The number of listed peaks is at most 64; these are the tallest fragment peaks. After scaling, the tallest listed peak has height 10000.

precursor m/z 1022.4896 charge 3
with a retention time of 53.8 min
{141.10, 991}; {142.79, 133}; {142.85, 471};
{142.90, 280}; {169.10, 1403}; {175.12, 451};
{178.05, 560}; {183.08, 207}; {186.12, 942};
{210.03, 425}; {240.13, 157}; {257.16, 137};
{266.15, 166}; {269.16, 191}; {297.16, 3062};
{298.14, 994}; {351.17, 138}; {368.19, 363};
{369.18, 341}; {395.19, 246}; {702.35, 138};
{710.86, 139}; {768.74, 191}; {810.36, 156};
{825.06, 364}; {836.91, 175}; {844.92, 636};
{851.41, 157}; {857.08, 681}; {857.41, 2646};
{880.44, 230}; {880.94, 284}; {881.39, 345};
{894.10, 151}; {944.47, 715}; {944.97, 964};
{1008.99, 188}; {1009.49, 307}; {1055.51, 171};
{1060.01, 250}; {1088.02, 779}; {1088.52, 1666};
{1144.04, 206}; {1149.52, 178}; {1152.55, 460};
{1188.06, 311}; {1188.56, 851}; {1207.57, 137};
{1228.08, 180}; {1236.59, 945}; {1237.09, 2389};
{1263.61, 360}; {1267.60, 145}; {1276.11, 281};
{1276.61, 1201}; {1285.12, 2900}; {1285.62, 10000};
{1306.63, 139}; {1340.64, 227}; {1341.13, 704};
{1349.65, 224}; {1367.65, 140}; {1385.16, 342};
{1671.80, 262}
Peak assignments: 175.12 (y1 +R), 710.86 (y13^2+), 844.92 (y17^2+), 880.44 (y18^2+ +A), 944.47 (y20^2+ +GA), 1008.99 (y21^2+ +E), 1088.02 (y23^2+ +GT), 1152.55 (y24^2+ +E), 1188.06 (y25^2+ +A), 1236.59 (y26^2+ +P), 1285.12 (y27^2+ +P), 298.14 (b3 +(+42.01)-SAP), 369.18 (b4 +A), 1055.51 (y9-NH3), 1306.63 (y12-NH3), 702.35 (y13-NH3^2+), 1671.80 (y17-NH3), 1144.04 (y24-NH3^2+), 1228.08 (y26-NH3^2+), 1276.11 (y27-H2O^2+), 1276.61 (y27-NH3^2+), 1340.64 (y28-NH3^2+), 183.08 (b2-H2O), 351.17 (b4-H2O), 240.13 (int APA), 266.15 (int PPA), 297.16 (int PAQ), 368.19 (int APAQ), 395.19 (int PPAE), 880.94 (y18^2+ 13C), 944.97 (y20^2+ 13C), 1009.49 (y21^2+ 13C), 1088.52 (y23^2+ 13C), 1188.56 (y25^2+ 13C), 1237.09 (y26^2+ 13C), 1341.13 (y28-NH3^2+ 13C)
Proposed sequence: (+42.01)-SAPAQPPAEGTEGAAPGGGPPGPPPNMTSNRR
Chance of being right: 0.90
Mods: acetylation on the N-terminus | Molecular formula: C128H201N41O45S | Calculated monoisotopic mass: 3064.4421 Da | Mass error: +1.6 ppm | Intensity explained: 51% | Backbone bonds with an ion: 13 of 31 | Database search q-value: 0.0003 | Protein's organism: Mus musculus | Measured neutral mass: 3064.447 Da | Order not fixed by the main ion series: S1-P3, G10-T11, G13-A14, P16-G19, P20-R31

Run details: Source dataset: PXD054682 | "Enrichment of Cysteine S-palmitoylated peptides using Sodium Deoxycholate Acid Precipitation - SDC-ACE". The study's record names Acyrthosiphon pisum and Mus musculus. The sample: material: tissue membrane protein fraction (pooled TMT mix of six tissues); tmt channels: kidney, heart, brain, liver, brown adipose tissue, white adipose tissue (2 replicates each), tissue mixture; extract: SDC-ACE enriched de-palmitoylated peptides; method: TMTpro labelling, high pH RP fractionation, Orbitrap Exploris 480, HCD; fraction: high pH fraction 05. Peptides were generated by digestion with trypsin. Fragmentation technique: HCD.